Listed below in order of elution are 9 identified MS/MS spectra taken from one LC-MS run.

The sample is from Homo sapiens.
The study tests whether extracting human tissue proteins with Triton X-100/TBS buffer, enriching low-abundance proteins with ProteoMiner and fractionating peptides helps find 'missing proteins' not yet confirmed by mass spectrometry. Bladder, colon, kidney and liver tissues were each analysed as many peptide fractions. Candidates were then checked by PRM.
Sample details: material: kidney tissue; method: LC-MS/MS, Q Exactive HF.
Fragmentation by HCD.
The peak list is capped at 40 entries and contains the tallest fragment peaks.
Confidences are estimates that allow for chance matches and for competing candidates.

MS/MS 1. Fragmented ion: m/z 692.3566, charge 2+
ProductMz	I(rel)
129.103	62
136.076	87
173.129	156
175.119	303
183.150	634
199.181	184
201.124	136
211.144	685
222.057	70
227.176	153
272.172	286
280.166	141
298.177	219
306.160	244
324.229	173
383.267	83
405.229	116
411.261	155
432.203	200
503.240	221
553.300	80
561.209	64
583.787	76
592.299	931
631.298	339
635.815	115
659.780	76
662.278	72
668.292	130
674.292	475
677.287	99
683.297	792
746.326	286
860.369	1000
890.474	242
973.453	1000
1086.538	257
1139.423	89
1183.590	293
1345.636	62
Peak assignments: 175.119 (y1 +R) | 272.172 (y2 +P) | 432.203 (y3 +C[Carbamidomethyl]) | 503.240 (y4 +A) | 631.298 (y5 +Q) | 746.326 (y6 +D) | 860.369 (y7 +N) | 973.453 (y8 +L) | 1086.538 (y9 +L) | 1183.590 (y10 +P) | 592.299 (y10²⁺) | 635.815 (y11²⁺ +S) | 201.124 (b2 +IS) | 298.177 (b3 +P) | 411.261 (b4 +L) | 583.787 (y10-NH3²⁺) | 280.166 (b3-H2O) | 173.129 (a2) | 383.267 (a4) | 183.150 (int PL-CO) | 199.181 (int LL-CO) | 211.144 (int PL) | 227.176 (int LL) | 324.229 (int PLL) | 553.300 (int PLLND)
ID: ISPLLNDQAC[Carbamidomethyl]PR (prob. 0.99)
Calculated monoisotopic mass: 1382.6976 Da
Mass error: +0.7 ppm
Intensity explained: 75%
Neutral mass: 1382.699 Da

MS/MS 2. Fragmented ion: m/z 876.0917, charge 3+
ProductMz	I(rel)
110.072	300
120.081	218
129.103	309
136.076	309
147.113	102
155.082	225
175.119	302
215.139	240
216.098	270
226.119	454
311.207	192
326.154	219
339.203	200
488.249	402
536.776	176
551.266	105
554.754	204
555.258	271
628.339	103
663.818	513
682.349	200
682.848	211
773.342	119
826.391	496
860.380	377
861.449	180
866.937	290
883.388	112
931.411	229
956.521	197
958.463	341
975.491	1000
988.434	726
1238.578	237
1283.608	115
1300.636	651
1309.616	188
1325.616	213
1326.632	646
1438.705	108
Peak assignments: 773.342 (y8) | 860.380 (y9 +S) | 931.411 (y10 +A) | 988.434 (y11 +G) | 551.266 (y12²⁺ +L) | 1326.632 (y15 +PGA) | 663.818 (y15²⁺) | 826.391 (y18²⁺ +PPM) | 861.449 (b7) | 975.491 (b8 +N) | 488.249 (b8²⁺) | 536.776 (b9²⁺ +P) | 1300.636 (b11 +PM) | 958.463 (b8-NH3) | 1283.608 (b11-NH3) | 155.082 (int PG) | 216.098 (int GAS) | 226.119 (int PGA) | 326.154 (int PPM) | 339.203 (int PGAL) | 110.072 (immonium H) | 136.076 (immonium Y)
ID: KVNEYLNNPPMPGALGASGSSGHELS (prob. 0.90)
Calculated monoisotopic mass: 2625.2493 Da
Mass error: +1.5 ppm
Intensity explained: 69%
Neutral mass: 2625.253 Da

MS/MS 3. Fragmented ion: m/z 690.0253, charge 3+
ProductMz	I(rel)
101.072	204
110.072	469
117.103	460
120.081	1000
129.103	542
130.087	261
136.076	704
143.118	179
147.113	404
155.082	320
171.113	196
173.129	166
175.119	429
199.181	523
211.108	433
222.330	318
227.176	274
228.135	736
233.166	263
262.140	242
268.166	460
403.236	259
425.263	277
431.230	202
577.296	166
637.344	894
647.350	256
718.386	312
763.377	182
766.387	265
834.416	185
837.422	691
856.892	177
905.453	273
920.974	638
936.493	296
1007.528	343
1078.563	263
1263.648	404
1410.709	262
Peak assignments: 175.119 (y1 +R) | 425.263 (y3 +HL) | 637.344 (y5 +PD) | 766.387 (y6 +E) | 837.422 (y7 +A) | 936.493 (y8 +V) | 1007.528 (y9 +A) | 1078.563 (y10 +A) | 1263.648 (y13 +GGA) | 1410.709 (y14 +F) | 920.974 (y18²⁺) | 228.135 (b2 +VQ) | 211.108 (b2-NH3) | 143.118 (int GL-CO) | 155.082 (int PG) | 171.113 (int GL) | 268.166 (int PGL) | 431.230 (int PGLY) | 101.072 (immonium Q) | 110.072 (immonium H) | 120.081 (immonium F) | 136.076 (immonium Y)
ID: VQPGLYFGGAAAVAEPDHLR (prob. 0.99)
Calculated monoisotopic mass: 2067.0538 Da
Mass error: +0.1 ppm
Intensity explained: 65%
Neutral mass: 2067.054 Da

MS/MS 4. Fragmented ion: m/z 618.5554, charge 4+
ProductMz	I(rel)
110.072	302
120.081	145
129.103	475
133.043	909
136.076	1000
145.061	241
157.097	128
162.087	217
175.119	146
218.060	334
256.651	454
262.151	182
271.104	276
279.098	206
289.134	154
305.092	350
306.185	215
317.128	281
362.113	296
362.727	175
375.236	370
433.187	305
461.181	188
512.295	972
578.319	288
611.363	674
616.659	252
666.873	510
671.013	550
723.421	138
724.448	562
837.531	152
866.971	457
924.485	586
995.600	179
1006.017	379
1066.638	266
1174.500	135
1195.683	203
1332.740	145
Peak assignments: 175.119 (y1 +R) | 262.151 (y2 +S) | 375.236 (y3 +L) | 512.295 (y4 +H) | 256.651 (y4²⁺) | 611.363 (y5 +V) | 306.185 (y5²⁺) | 724.448 (y6 +L) | 362.727 (y6²⁺) | 837.531 (y7 +I) | 995.600 (y9 +SA) | 1066.638 (y10 +A) | 1195.683 (y11 +E) | 1332.740 (y12 +H) | 666.873 (y12²⁺) | 723.421 (y13²⁺ +I) | 866.971 (y16²⁺ +GTE) | 578.319 (y16³⁺) | 924.485 (y17²⁺ +D) | 616.659 (y17³⁺) | 1006.017 (y18²⁺ +Y) | 671.013 (y18³⁺) | 145.061 (b2 +SG) | 305.092 (b3 +C[Carbamidomethyl]) | 362.113 (b4 +G) | 461.181 (b5 +V) | 433.187 (a5) | 129.103 (int GV-CO) | 157.097 (int GV) | 218.060 (int GC[Carbamidomethyl]) | 279.098 (int YD) | 317.128 (int C[Carbamidomethyl]GV) | 110.072 (immonium H) | 133.043 (immonium C(cam)) | 136.076 (immonium Y)
ID: SGC[Carbamidomethyl]GVYDGTEIHEASAILVHLSR (prob. 0.99)
Calculated monoisotopic mass: 2470.1911 Da
Mass error: +0.6 ppm
Intensity explained: 93%
Neutral mass: 2470.192 Da

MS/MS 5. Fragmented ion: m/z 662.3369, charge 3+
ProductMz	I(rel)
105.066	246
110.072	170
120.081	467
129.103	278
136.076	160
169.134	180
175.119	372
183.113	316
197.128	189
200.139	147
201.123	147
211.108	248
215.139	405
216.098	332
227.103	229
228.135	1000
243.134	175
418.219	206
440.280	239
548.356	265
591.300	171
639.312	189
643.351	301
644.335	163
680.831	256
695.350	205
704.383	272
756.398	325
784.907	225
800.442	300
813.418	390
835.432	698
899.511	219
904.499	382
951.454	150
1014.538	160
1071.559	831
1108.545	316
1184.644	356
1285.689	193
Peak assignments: 175.119 (y1 +R) | 548.356 (y4 +FLL) | 800.442 (y6 +HD) | 899.511 (y7 +V) | 1014.538 (y8 +D) | 1071.559 (y9 +G) | 1184.644 (y10 +L) | 1285.689 (y11 +T) | 643.351 (y11²⁺) | 756.398 (y13²⁺ +PE) | 784.907 (y14²⁺ +G) | 813.418 (y15²⁺ +G) | 228.135 (b2 +LN) | 211.108 (b2-NH3) | 200.139 (a2) | 197.128 (int TL-H2O) | 215.139 (int TL) | 227.103 (int PE) | 110.072 (immonium H) | 120.081 (immonium F)
ID: LNMGGPETLGDVHDFLLR isolated at M+1 (prob. 0.90)
Calculated monoisotopic mass: 1982.9884 Da
Intensity explained: 57%
Neutral mass: 1983.989 Da (M+1 peak)

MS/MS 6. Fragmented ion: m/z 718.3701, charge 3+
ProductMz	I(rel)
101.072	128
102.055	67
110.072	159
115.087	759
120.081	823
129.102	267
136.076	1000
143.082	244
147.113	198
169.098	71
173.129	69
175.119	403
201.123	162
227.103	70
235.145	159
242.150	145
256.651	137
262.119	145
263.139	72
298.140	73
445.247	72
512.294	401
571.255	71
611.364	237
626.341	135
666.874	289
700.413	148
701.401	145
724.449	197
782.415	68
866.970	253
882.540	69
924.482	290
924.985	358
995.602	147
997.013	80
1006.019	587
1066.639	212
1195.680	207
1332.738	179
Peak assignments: 175.119 (y1 +R) | 512.294 (y4 +HLS) | 256.651 (y4²⁺) | 611.364 (y5 +V) | 724.449 (y6 +L) | 995.602 (y9 +SAI) | 1066.639 (y10 +A) | 1195.680 (y11 +E) | 1332.738 (y12 +H) | 666.874 (y12²⁺) | 866.970 (y16²⁺) | 924.482 (y17²⁺ +D) | 1006.019 (y18²⁺ +Y) | 143.082 (b1 +[Carbamyl]-V) | 997.013 (y18-H2O²⁺) | 115.087 (a1) | 173.129 (int LS-CO) | 201.123 (int LS) | 102.055 (immonium E) | 110.072 (immonium H) | 136.076 (immonium Y) | 924.985 (y17²⁺ M+1)
ID: [Carbamyl]-VYDGTEIHEASAILVHLSR (prob. 0.99)
Calculated monoisotopic mass: 2152.0913 Da
Mass error: -1.3 ppm
Intensity explained: 69%
Neutral mass: 2152.088 Da

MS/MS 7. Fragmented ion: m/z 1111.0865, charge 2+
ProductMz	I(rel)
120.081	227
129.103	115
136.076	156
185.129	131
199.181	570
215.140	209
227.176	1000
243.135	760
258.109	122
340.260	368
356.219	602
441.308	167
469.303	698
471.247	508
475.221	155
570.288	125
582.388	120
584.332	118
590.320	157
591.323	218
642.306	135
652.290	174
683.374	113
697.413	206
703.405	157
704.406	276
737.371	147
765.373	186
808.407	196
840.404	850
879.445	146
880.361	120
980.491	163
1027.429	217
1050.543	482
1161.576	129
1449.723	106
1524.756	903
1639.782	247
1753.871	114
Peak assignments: 642.306 (y6) | 840.404 (y8 +PT) | 1050.543 (y10 +PI) | 1524.756 (y14) | 1639.782 (y15 +D) | 227.176 (b2 +LI) | 340.260 (b3 +L) | 469.303 (b4 +E) | 582.388 (b5 +L) | 697.413 (b6 +D) | 1161.576 (y11-H2O) | 199.181 (a2) | 441.308 (a4) | 185.129 (int AL) | 215.140 (int LE-CO) | 243.135 (int LE) | 356.219 (int ILE) | 471.247 (int LELD) | 475.221 (int PTFE) | 652.290 (int PTHMNA) | 120.081 (immonium F)
ID: LILELDPTFEPIPTHMNALG (prob. 0.90)
Calculated monoisotopic mass: 2220.1500 Da
Mass error: +3.8 ppm
Intensity explained: 75%
Neutral mass: 2220.158 Da

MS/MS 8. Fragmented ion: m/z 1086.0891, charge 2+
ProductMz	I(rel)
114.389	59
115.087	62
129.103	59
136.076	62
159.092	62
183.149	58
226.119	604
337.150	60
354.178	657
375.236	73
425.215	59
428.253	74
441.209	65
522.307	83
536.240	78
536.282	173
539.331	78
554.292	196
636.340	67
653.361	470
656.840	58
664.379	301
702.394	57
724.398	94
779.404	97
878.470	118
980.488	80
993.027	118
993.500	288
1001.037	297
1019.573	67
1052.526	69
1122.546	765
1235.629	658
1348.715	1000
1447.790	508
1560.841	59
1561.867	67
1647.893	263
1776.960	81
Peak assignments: 375.236 (y3 +LSR) | 522.307 (y4 +F) | 664.379 (y6 +AA) | 779.404 (y7 +D) | 878.470 (y8 +V) | 993.500 (y9 +D) | 1122.546 (y10 +E) | 1235.629 (y11 +L) | 1348.715 (y12 +L) | 1447.790 (y13 +V) | 1647.893 (y15 +SL) | 1001.037 (y18²⁺ +PQQ) | 724.398 (b7) | 226.119 (int PQ) | 354.178 (int PQQ) | 425.215 (int APQQ) | 428.253 (int QSLV) | 441.209 (int PQQS) | 554.292 (int PQQSL) | 653.361 (int PQQSLV)
ID: VAPQQSLVLLEDVDAAFLSR (prob. 0.99)
Calculated monoisotopic mass: 2170.1634 Da
Mass error: +0.1 ppm
Intensity explained: 82%
Neutral mass: 2170.164 Da

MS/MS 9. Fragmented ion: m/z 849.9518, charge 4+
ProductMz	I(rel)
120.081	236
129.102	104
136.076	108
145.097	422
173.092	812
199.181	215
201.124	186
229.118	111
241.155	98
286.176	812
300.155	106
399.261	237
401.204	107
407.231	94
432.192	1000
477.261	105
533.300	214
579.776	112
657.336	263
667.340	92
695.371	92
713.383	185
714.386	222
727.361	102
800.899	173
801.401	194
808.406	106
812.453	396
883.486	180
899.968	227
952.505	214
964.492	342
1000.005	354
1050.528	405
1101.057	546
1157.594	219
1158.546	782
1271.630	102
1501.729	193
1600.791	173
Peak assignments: 432.192 (y5) | 1158.546 (y11) | 579.776 (y11²⁺) | 1271.630 (y12 +I) | 1501.729 (y14 +TE) | 1600.791 (y15 +V) | 800.899 (y15²⁺) | 899.968 (y17²⁺ +VV) | 964.492 (y18²⁺ +E) | 1000.005 (y19²⁺ +A) | 1050.528 (y20²⁺ +T) | 1101.057 (y21²⁺ +T) | 1157.594 (y22²⁺ +L) | 173.092 (b2 +TA) | 286.176 (b3 +L) | 399.261 (b4 +L) | 713.383 (b8) | 812.453 (b9 +V) | 883.486 (b10 +A) | 695.371 (b8-H2O) | 952.505 (b11-H2O) | 145.097 (a2) | 201.124 (int SL) | 229.118 (int LD) | 300.155 (int LDA) | 401.204 (int TAEV) | 727.361 (int PKEEKD) | 801.401 (y15²⁺ M+1)
ID: TALLDAAGVASLLTTAEVVVTEIPKEEKDPGMGA (prob. 0.99)
Calculated monoisotopic mass: 3395.7746 Da
Mass error: +1.0 ppm
Intensity explained: 83%
Neutral mass: 3395.778 Da